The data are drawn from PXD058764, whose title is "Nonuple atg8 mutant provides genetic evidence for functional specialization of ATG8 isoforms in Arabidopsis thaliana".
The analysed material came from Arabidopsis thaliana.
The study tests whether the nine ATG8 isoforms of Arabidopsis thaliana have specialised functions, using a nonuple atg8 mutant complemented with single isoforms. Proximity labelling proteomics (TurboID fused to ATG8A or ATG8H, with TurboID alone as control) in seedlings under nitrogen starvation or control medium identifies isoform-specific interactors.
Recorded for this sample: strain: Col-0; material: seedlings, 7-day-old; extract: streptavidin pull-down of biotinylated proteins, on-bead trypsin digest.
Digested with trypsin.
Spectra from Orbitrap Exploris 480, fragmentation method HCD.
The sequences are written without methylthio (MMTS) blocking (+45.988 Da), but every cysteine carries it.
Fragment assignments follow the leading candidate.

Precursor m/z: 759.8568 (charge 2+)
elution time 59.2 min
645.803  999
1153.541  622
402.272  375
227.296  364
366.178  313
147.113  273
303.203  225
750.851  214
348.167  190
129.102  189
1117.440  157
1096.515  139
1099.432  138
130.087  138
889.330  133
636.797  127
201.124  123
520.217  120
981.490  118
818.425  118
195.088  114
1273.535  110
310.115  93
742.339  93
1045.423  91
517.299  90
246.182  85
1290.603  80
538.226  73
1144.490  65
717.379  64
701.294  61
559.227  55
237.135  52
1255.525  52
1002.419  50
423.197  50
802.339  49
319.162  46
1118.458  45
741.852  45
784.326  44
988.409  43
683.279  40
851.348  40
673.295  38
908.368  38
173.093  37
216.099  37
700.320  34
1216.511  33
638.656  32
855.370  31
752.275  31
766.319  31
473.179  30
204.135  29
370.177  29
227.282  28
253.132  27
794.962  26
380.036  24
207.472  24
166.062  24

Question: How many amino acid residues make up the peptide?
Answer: The peptide is 14 residues long.

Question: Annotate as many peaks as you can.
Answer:
147.113 → y1 +K
246.182 → y2 +V
303.203 → y3 +G
402.272 → y4 +V
517.299 → y5 +D
717.379 → y7 +AE
818.425 → y8 +T
981.490 → y9 +Y
1096.515 → y10 +D
1153.541 → y11 +G
1290.603 → y12 +H
645.803 → y12 2+
366.178 → b3 +EVH
423.197 → b4 +G
538.226 → b5 +D
701.294 → b6 +Y
802.339 → b7 +T
1002.419 → b9 +AE
1117.440 → b10 +D
559.227 → b10 2+
1216.511 → b11 +V
1273.535 → b12 +G
129.102 → y1-H2O
130.087 → y1-NH3
636.797 → y12-H2O 2+
348.167 → b3-H2O
520.217 → b5-H2O
683.279 → b6-H2O
784.326 → b7-H2O
855.370 → b8-H2O
1099.432 → b10-H2O
1255.525 → b12-H2O
201.124 → a2
673.295 → a6
750.851 → precursor-H2O 2+
173.093 → TA internal
195.088 → HG internal
237.135 → VH internal
310.115 → HGD internal
473.179 → HGDY internal

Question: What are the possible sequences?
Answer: EVHGDYTAEDVGVK [firm]

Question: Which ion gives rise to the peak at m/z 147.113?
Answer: That peak, m/z 147.113, is y1: the last residue (K), charge 1+.